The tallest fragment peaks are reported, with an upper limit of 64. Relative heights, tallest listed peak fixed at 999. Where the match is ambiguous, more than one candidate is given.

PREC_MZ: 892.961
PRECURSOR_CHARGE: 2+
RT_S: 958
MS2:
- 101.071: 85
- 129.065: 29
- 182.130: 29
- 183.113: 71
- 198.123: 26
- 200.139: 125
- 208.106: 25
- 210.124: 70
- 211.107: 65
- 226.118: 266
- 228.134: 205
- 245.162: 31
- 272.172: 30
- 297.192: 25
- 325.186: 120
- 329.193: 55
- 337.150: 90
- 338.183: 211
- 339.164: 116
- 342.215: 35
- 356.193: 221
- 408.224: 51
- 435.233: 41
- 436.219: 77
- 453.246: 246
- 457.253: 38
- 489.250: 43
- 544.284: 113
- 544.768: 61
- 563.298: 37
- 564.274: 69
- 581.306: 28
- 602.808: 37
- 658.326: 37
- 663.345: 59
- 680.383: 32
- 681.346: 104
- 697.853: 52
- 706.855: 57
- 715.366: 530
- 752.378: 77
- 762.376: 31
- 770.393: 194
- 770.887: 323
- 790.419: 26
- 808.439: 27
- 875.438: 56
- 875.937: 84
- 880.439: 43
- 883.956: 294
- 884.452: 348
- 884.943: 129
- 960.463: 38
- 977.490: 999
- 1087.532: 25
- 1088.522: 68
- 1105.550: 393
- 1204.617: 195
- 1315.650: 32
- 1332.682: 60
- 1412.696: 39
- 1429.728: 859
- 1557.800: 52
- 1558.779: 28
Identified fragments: 272.172: y2 +PR; 329.193: y3 +G; 457.253: y4 +Q; 544.284: y5 +S; 681.346: y6 +H; 752.378: y7 +A; 880.439: y8 +Q; 977.490: y9 +P; 489.250: y9^2; 1105.550: y10 +Q; 1204.617: y11 +V; 602.808: y11^2; 1332.682: y12 +Q; 1429.728: y13 +P; 715.366: y13^2; 1557.800: y14 +Q; 228.134: b2 +QV; 356.193: b3 +Q; 453.246: b4 +P; 581.306: b5 +Q; 680.383: b6 +V; 808.439: b7 +Q; 960.463: y9-17; 1088.522: y10-17; 544.768: y10-17^2; 1315.650: y12-17; 658.326: y12-17^2; 1412.696: y13-17; 706.855: y13-17^2; 770.393: y14-18^2; 770.887: y14-17^2; 210.124: b2-18; 211.107: b2-17; 338.183: b3-18; 339.164: b3-17; 435.233: b4-18; 436.219: b4-17; 563.298: b5-18; 564.274: b5-17; 663.345: b6-17; 790.419: b7-18; 101.071: a1; 200.139: a2; 883.956: prec-18^2; 884.452: prec-17^2; 198.123: int QP-28; 226.118: int QP; 325.186: int VQP
Match: QVQPQVQPQAHSQGPR (confident, 99%)
Modified residues: none
Chemical formula: C75H121N27O24
Share of listed intensity explained: 90%
Order not shown by the fragments: Q1-V2, P15-R16

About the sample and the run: Experimental condition: run type: standard. Fragment ions were generated by HCD. Source: synthetic peptides.